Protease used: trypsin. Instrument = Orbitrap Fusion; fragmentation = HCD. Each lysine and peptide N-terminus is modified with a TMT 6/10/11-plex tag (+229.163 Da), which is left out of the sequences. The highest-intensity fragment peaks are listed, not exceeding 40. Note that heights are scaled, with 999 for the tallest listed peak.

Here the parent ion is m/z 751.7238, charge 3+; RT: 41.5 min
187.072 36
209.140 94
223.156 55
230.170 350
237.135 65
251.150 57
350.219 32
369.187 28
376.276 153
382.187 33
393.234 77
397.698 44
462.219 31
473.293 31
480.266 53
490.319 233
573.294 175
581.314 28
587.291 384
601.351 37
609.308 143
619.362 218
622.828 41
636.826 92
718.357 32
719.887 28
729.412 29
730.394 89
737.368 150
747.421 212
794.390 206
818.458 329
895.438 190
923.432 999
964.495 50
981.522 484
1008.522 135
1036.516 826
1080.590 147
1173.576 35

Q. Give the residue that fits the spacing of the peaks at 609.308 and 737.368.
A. Taking the difference yields 128.060, in agreement with glutamine (Q), residue mass 128.059.

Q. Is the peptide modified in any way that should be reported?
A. No modifications to list.

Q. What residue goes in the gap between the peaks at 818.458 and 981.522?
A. The difference is 163.064, which corresponds to tyrosine (Y), residue mass 163.063.

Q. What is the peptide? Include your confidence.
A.
#1 YSEQGELHVYAQENK [high, 99%]

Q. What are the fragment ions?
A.
b6	923.432
b7	1036.516
y6	981.522
b8 2+	587.291
whole tag	230.170
y5	818.458
y2	490.319
y3	619.362
y4	747.421
b5	794.390
a6	895.438
y1	376.276
b4	737.368
y7	1080.590
b3	609.308
a7	1008.522
int HV-CO	209.140
b9 2+	636.826
y10 2+	730.394
b1	393.234
int HV	237.135
int LH	251.150
int LH-CO	223.156
b2	480.266
y6-NH3	964.495
y3-H2O	601.351
int GE	187.072
b8	1173.576
b10 2+	718.357
int LHV	350.219
y2-NH3	473.293
y4-H2O	729.412
a3	581.314

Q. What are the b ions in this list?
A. b1, b2, b3, b4, b5, b6, b7, b8, b9 and b10.

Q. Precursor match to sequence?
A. The calculated value is m/z 751.7232, and the resulting error is +0.7 ppm.

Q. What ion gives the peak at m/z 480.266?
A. m/z 480.266 is b2: the first 2 residues (YS), charge 1+.